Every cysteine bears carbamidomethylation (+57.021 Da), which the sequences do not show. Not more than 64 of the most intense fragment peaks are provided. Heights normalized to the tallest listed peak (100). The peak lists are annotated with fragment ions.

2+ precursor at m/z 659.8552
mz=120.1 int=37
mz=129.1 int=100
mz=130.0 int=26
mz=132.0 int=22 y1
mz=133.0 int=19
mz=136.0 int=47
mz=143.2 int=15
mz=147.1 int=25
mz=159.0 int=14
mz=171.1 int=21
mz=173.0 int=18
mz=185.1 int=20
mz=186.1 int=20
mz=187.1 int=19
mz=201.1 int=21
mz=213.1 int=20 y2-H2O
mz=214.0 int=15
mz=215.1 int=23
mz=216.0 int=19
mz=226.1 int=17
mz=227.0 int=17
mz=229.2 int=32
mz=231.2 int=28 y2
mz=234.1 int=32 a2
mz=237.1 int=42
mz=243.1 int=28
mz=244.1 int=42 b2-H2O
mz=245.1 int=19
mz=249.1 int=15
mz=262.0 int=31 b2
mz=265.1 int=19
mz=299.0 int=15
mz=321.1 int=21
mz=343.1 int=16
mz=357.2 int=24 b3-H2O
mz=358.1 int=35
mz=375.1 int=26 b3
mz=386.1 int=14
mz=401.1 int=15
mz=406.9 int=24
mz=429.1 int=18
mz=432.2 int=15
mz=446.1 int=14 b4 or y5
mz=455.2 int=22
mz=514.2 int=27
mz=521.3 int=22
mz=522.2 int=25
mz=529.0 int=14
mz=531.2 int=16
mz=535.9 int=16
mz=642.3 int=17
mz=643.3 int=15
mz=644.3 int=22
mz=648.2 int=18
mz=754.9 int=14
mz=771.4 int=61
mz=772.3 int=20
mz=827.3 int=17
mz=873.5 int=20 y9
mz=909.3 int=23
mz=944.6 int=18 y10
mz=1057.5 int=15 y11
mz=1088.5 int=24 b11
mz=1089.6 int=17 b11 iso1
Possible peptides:
1. CTLAEKLGGSAVI, 0.99
Calculated monoisotopic mass: 1317.6962 Da
Error: -0.3 ppm
Backbone bonds with an ion: 5 of 12
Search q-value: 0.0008
Protein: Cofilin-1 (CFL1, P23528)
Protein positions: 147-159
Organism: Homo sapiens
Residues whose order the peaks leave open: C1-T2, E5-A11

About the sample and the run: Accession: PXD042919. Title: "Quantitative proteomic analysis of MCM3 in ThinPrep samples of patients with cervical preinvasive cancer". Taxon: Homo sapiens. Experimental condition: material: cervical cytology cells (ThinPrep liquid-based sample); method: Orbitrap Fusion Lumos, DDA. Digestion protease: trypsin. Expect fragment mass errors of up to 0.5 m/z.